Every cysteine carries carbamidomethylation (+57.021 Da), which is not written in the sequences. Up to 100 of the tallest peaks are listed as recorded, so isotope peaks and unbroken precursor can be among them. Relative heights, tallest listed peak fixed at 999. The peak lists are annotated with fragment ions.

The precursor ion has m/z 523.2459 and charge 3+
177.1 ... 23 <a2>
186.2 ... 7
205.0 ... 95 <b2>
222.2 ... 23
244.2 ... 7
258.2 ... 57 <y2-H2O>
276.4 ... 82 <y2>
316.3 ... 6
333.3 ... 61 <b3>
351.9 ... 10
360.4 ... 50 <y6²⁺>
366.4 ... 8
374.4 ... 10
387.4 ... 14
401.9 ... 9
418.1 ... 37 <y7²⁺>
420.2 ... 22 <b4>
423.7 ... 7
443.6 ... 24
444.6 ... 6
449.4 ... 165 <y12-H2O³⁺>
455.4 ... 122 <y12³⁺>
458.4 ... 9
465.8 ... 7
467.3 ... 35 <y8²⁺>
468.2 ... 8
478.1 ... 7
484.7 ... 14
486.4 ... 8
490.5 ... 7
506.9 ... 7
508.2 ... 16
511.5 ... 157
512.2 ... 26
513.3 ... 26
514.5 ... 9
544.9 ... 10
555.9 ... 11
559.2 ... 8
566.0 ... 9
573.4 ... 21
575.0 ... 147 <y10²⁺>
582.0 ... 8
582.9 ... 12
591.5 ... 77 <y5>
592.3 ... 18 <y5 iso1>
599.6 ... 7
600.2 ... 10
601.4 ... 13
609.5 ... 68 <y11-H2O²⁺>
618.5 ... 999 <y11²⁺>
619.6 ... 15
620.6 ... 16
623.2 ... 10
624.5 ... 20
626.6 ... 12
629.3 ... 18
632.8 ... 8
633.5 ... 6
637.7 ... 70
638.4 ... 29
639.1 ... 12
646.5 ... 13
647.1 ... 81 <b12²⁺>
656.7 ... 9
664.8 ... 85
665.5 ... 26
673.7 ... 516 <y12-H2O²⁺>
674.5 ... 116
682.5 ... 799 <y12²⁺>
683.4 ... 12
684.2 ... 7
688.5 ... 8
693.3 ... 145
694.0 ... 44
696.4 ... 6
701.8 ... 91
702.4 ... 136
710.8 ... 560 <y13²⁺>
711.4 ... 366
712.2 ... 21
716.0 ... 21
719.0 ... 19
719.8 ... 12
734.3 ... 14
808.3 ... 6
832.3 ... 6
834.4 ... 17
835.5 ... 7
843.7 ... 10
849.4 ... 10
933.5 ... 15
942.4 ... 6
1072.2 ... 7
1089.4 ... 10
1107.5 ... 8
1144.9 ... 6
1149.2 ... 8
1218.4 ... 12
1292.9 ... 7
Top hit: FGQSTNVDKGEEEK
Est. probability: 99%
Other contenders: -
Modifications: none | Chemical formula: C65H102N18O27 | Precursor mass error: -0.2 ppm | Intensity explained: 66% | Bonds covered: 9 of 13 | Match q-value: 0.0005 | Neutral mass: 1566.716 Da

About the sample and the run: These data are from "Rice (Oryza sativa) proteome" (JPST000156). Species sampled: Oryza sativa. Sample details: material: undifferentiated cultured cells; extract: tryptic digest; fraction: SCX fraction 2. Enzymatic digestion was performed using trypsin. These spectra were measured on LTQ Orbitrap. Fragment tolerance: 0.5 m/z.